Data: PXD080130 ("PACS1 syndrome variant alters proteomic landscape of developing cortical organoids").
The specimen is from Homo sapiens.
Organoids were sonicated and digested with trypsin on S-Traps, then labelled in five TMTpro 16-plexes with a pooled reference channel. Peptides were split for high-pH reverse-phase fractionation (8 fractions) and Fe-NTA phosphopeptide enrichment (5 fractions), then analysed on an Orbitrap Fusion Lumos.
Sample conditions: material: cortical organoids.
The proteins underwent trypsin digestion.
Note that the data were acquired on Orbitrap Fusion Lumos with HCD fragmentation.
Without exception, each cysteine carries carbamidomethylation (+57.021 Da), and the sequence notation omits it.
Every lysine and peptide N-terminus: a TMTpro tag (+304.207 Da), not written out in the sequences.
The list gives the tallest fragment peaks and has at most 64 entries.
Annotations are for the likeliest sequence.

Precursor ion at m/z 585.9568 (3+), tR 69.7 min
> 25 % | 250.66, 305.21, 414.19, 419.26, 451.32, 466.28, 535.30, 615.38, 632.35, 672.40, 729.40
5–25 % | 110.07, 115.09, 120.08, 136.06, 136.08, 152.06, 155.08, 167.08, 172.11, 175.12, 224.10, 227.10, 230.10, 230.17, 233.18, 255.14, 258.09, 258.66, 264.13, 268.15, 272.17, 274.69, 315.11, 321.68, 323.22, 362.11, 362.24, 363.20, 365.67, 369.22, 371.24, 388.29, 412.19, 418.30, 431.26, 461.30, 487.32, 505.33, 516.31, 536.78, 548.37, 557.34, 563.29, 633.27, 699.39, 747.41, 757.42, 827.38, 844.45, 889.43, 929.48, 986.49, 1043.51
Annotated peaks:
175.12	y1 +R
272.17	y2 +P
369.22	y3 +P
466.28	y4 +P
633.27	y5 +S[+79.9663]
365.67	y6(2+) +P
827.38	y7 +P
414.19	y7(2+)
362.24	b1 +G
419.26	b2 +G
516.31	b3 +P
615.38	b4 +V
672.40	b5 +G
929.48	b7 +PC
255.14	y2-NH3
535.30	y5-H3PO4
268.15	y5-H3PO4(2+)
632.35	y6-H3PO4
729.40	y7-H3PO4
889.43	y8-H3PO4
986.49	y9-H3PO4
1043.51	y10-H3PO4
155.08	int. GP
230.10	int. PC-CO
258.09	int. PC
315.11	int. GPC
362.11	int. PPS[+79.9663]
305.21	cleaved tag
Proposed peptide: GGPVGPCPPS[+79.9663]PPPR
Certainty: 99%
Modified residues: phosphorylation on S10; Molecular formula: C68[13C]7H120N19[15N]2O23PS; Calculated mass: 1754.8500 Da; Protein match: Isoform 2 of Voltage-dependent calcium channel beta subunit-associated regulatory protein (CBARP, Q8N350-4); Protein's organism: Homo sapiens; Residues the ladder does not order: P6-C7